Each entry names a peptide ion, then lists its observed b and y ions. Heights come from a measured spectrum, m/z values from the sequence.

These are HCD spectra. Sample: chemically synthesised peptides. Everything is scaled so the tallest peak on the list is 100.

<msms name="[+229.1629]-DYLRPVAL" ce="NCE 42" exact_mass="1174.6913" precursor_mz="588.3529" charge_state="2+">
<mz>132.10 203.14 302.21 345.20 389.23 399.26 437.75 487.29 508.26 522.81 555.36 621.34 668.45 777.45 831.51</mz>
<abundance>18.0 18.0 2.0 60.0 42.0 24.0 5.0 9.0 100.0 6.0 9.0 45.0 7.0 3.0 49.0</abundance>
<label>"y1" "y2" "y3" "b1" "b4^2" "y4" "b5^2" "b6^2" "b2" "b7^2" "y5" "b3" "y6" "b4" "y7"</label>
</msms>

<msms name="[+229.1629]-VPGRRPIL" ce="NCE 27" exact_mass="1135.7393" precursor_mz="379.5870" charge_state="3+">
<mz>132.10 245.19 320.21 327.72 329.24 356.23 398.26 404.76 446.79 483.31 498.34</mz>
<abundance>86.7 6.7 23.3 6.7 100.0 10.0 50.0 56.7 46.7 13.3 20.0</abundance>
<label>"y1" "y2" "b4^2" "y5^2" "b1" "y6^2" "b5^2" "y7^2" "b6^2" "b3" "y4"</label>
</msms>

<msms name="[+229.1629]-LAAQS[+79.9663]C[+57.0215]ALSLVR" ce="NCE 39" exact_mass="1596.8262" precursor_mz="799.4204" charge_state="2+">
<mz>175.12 274.19 343.25 387.27 414.29 474.30 485.33 587.39 613.39 658.42 818.46</mz>
<abundance>100.0 12.0 91.0 9.0 57.0 17.0 37.0 7.0 19.0 8.0 11.0</abundance>
<label>"y1" "y2" "b1" "y3" "b2" "y4" "b3" "y5" "b4" "y6" "y7"</label>
</msms>

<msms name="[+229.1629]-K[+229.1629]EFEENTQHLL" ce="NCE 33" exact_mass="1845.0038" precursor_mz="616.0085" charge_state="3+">
<mz>382.24 561.32 618.34 668.86 732.89 801.42</mz>
<abundance>12.5 12.5 18.8 25.0 100.0 6.2</abundance>
<label>"y3" "b5^2" "b6^2" "b7^2" "b8^2" "b9^2"</label>
</msms>

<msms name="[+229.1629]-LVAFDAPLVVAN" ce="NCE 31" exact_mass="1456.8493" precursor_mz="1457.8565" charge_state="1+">
<mz>343.25 442.32 513.36 612.37 660.43 775.46 846.49 943.55 1056.63 1155.70 1254.77 1325.80</mz>
<abundance>16.0 26.0 26.0 3.0 15.0 100.0 62.0 8.0 22.0 24.0 11.0 2.0</abundance>
<label>"b1" "b2" "b3" "y6" "b4" "b5" "b6" "b7" "b8" "b9" "b10" "b11"</label>
</msms>

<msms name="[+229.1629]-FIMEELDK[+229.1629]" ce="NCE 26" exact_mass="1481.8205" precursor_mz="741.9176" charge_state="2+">
<mz>376.28 377.24 490.32 733.43 993.51 1107.56</mz>
<abundance>100.0 25.0 25.0 25.0 25.0 75.0</abundance>
<label>"y1" "b1" "b2" "y4" "y6" "b7"</label>
</msms>

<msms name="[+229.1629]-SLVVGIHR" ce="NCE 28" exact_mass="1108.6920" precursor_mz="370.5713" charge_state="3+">
<mz>156.59 175.12 213.13 241.65 291.18 312.18 317.20 425.26 430.29 482.28 529.35 581.35 628.42 685.44</mz>
<abundance>5.0 16.0 3.0 10.0 10.0 23.0 14.0 11.0 99.0 100.0 90.0 34.0 4.0 10.0</abundance>
<label>"y2^2" "y1" "y3^2" "y4^2" "y5^2" "y2" "b1" "y3" "b2" "y4" "b3" "y5" "b4" "b5"</label>
</msms>

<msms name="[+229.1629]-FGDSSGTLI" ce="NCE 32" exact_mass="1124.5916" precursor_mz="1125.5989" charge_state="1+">
<mz>245.19 377.24 434.26 549.29 636.32 723.35 780.37 881.42 994.50</mz>
<abundance>1.0 24.0 9.0 100.0 20.0 20.0 20.0 40.0 27.0</abundance>
<label>"y2" "b1" "b2" "b3" "b4" "b5" "b6" "b7" "b8"</label>
</msms>

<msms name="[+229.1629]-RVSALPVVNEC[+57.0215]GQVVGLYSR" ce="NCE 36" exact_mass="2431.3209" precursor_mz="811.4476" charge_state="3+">
<mz>175.12 262.15 286.69 322.21 378.75 386.27 425.21 427.28 476.81 485.34 526.34 538.30 572.37 583.37 595.32 643.41 647.89 694.39 727.90 756.49 793.46 820.44 838.92 853.55 869.98 919.51 921.52 948.02 952.61 978.54 1051.68 1129.61 1138.57 1165.73 1267.61 1294.77 1381.65 1480.72 1511.82 1579.79 1639.88 1676.84</mz>
<abundance>11.0 10.0 1.0 5.0 26.0 4.0 17.0 100.0 94.0 1.0 42.0 6.0 2.0 43.0 59.0 13.0 32.0 59.0 8.0 47.0 42.0 30.0 1.0 4.0 9.0 4.0 14.0 4.0 47.0 54.0 19.0 2.0 56.0 10.0 22.0 9.0 40.0 15.0 2.0 2.0 1.0 3.0</abundance>
<label>"y1" "y2" "b3^2" "b4^2" "b5^2" "b1" "y3" "b6^2" "b7^2" "b2" "b8^2" "y4" "b3" "b9^2" "y5" "b4" "b10^2" "y6" "b11^2" "b5" "y7" "b13^2" "y15^2" "b6" "b14^2" "b15^2" "y8" "b16^2" "b7" "y9" "b8" "b19^2" "y10" "b9" "y11" "b10" "y12" "y13" "b12" "y14" "b13" "y15"</label>
</msms>

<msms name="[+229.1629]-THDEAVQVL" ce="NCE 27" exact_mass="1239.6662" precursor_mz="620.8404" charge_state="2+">
<mz>132.10 231.17 356.68 359.23 392.20 441.73 505.76 555.29 583.30 712.35 783.38 882.45 1010.51</mz>
<abundance>3.0 7.0 5.0 4.0 31.0 24.0 100.0 20.0 2.0 2.0 5.0 12.0 5.0</abundance>
<label>"y1" "y2" "b4^2" "y3" "b5^2" "b6^2" "b7^2" "b8^2" "b3" "b4" "b5" "b6" "b7"</label>
</msms>

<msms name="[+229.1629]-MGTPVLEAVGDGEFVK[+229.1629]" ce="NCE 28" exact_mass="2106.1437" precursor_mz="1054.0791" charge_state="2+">
<mz>361.21 376.28 418.23 475.34 519.28 622.41 715.40 794.94 808.48 828.49 923.50 957.53 980.53 1028.56 1079.59 1127.63 1150.63 1184.65 1279.67 1299.68 1392.76 1485.75 1588.88 1632.81 1731.88 1746.95</mz>
<abundance>23.5 55.9 11.8 17.7 100.0 26.5 32.3 8.8 94.1 23.5 5.9 35.3 52.9 26.5 17.7 35.3 23.5 5.9 17.7 67.6 23.5 11.8 41.2 5.9 11.8 5.9</abundance>
<label>"b1" "y1" "b2" "y2" "b3" "y3" "b5" "y13^2" "y5" "b6" "y6" "b7" "y7" "b8" "y8" "b9" "y9" "b10" "y10" "b11" "y11" "b13" "y13" "b14" "b15" "y15"</label>
</msms>

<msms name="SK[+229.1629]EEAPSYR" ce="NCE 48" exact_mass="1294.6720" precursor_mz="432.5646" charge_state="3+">
<mz>175.12 261.64 338.18 425.21 445.30 522.27 574.34 593.30 703.38 722.35</mz>
<abundance>78.0 14.0 20.0 60.0 100.0 71.0 36.0 22.0 7.0 3.0</abundance>
<label>"y1" "y4^2" "y2" "y3" "b2" "y4" "b3" "y5" "b4" "y6"</label>
</msms>

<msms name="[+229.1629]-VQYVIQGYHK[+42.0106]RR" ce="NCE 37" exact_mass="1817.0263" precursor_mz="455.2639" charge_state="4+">
<mz>175.12 319.70 329.24 401.23 429.74 457.30 493.77 550.31 599.84 620.36 681.38 719.43</mz>
<abundance>12.0 2.0 23.0 2.0 23.0 91.0 48.0 100.0 18.0 61.0 5.0 13.0</abundance>
<label>"y1" "y4^2" "b1" "y5^2" "y6^2" "b2" "y7^2" "y8^2" "y9^2" "b3" "y10^2" "b4"</label>
</msms>

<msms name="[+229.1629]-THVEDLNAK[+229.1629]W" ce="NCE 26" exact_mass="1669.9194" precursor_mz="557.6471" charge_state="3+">
<mz>205.10 234.64 284.18 348.70 374.22 406.21 430.76 462.75 468.28 519.77 555.29 562.36 567.35 633.39 696.39 733.92 747.44 811.41 860.52 924.50 975.55 1038.54 1104.59</mz>
<abundance>6.0 4.0 11.0 25.0 1.0 100.0 2.0 36.0 27.0 49.0 32.0 51.0 12.0 41.0 8.0 9.0 52.0 23.0 8.0 9.0 12.0 2.0 7.0</abundance>
<label>"y1" "b2^2" "b3^2" "b4^2" "y4^2" "b5^2" "y5^2" "b6^2" "b2" "b7^2" "b8^2" "y2" "b3" "y3" "b4" "b9^2" "y4" "b5" "y5" "b6" "y6" "b7" "y7"</label>
</msms>